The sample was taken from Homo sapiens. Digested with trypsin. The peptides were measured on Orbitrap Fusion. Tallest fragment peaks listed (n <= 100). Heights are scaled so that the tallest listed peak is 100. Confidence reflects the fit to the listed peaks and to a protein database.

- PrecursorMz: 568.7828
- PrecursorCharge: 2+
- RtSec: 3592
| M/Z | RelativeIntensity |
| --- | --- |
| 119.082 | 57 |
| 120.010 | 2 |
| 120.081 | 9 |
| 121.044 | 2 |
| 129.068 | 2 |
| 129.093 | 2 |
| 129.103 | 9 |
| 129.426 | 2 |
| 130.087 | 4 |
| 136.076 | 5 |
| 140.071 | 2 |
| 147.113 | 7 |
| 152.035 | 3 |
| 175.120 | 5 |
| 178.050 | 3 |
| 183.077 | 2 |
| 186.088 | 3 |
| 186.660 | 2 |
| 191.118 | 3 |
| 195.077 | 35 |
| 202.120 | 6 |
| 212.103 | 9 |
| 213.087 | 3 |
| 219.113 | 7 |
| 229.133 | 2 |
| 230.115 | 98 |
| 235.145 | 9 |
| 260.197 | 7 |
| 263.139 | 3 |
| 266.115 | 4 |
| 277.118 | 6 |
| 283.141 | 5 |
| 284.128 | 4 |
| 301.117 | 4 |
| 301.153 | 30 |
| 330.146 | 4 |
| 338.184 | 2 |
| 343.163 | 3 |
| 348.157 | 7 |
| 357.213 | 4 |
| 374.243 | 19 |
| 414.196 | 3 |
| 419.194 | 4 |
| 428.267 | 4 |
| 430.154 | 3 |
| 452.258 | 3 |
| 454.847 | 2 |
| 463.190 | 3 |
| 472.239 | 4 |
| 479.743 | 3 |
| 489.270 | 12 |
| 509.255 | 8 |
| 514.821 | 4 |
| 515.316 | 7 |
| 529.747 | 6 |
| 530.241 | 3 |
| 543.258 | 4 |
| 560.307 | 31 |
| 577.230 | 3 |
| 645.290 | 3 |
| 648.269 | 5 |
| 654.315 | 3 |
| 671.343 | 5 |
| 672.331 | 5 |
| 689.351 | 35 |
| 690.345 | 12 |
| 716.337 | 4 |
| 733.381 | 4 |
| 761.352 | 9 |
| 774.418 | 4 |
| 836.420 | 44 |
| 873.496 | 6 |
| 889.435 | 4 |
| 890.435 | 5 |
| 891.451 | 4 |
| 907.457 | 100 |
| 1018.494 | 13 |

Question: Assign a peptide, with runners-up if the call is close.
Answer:
1) TQAFEADNLK | 0.99

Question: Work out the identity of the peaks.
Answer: 120.08 -> imm. F, 129.10 -> y1-H2O, 130.09 -> y1-NH3, 147.11 -> y1, 191.12 -> internal AF-CO, 202.12 -> a2, 212.10 -> b2-H2O, 213.09 -> b2-NH3, 219.11 -> internal AF, 230.12 -> b2, 260.20 -> y2, 277.12 -> internal FE, 283.14 -> b3-H2O, 284.13 -> b3-NH3, 301.12 -> internal ADN, 301.15 -> b3, 330.15 -> internal AFE-H2O, 343.16 -> internal DNL, 348.16 -> internal AFE, 357.21 -> y3-NH3, 374.24 -> y3, 419.19 -> internal AFEA, 472.24 -> y4-NH3, 489.27 -> y4, 509.26 -> y9-H2O++, 560.31 -> y5, 671.34 -> y6-H2O, 689.35 -> y6, 836.42 -> y7, 890.44 -> y8-NH3, 907.46 -> y8, 1018.49 -> y9-NH3

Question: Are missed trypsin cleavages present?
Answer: Count: 0.

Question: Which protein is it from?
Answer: Rho-associated protein kinase 1 (ROCK1, Q13464), residues 792 to 801.

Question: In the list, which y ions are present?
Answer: y1, y2, y3, y4, y5, y6, y7 and y8.